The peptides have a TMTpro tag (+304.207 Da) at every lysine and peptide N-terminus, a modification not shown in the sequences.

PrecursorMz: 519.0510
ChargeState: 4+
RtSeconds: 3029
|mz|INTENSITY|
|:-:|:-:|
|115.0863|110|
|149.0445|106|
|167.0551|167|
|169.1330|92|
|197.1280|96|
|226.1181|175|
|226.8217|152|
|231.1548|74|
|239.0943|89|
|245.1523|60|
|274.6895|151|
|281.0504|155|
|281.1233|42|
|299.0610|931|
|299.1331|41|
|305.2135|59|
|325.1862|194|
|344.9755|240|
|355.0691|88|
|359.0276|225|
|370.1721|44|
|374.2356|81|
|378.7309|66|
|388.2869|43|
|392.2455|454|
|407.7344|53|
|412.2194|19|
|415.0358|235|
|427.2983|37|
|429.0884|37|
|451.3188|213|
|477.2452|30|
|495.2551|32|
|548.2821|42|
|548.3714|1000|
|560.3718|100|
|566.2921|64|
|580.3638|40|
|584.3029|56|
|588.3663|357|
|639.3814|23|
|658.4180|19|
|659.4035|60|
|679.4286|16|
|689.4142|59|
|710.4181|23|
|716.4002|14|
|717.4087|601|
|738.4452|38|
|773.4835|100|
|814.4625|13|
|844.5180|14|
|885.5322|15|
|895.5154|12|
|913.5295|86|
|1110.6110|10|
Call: SPVEPVQSTAPQPK
Chance of being right: 99%
Formula: C80[13C]14H155N19[15N]4O28 | Theoretical neutral mass: 2072.1763 Da | Bond coverage: 9 of 13 | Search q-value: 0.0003 | Observed mass: 2072.175 Da | Residues the ladder does not order: P2-V3, Q7-T9, P11-Q12
Explained peaks:
548.37 → y2
717.41 → b4
392.25 → b1
588.37 → b3
451.32 → y1
325.19 → internal PVQ
226.12 → internal PQ
274.69 → y2++
773.48 → y4
560.37 → a3
197.13 → internal PV
169.13 → internal PV-CO
913.53 → b6
378.73 → y4-NH3++
659.40 → y3-NH3
689.41 → a4
305.21 → whole tag
584.30 → internal PVQSTA
658.42 → y3-H2O
412.22 → internal PVQS
885.53 → a6
844.52 → y5
814.46 → b5
895.52 → b6-H2O
1110.61 → b8-H2O

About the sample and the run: The proteins had been digested by trypsin. Data acquired on Orbitrap Fusion Lumos.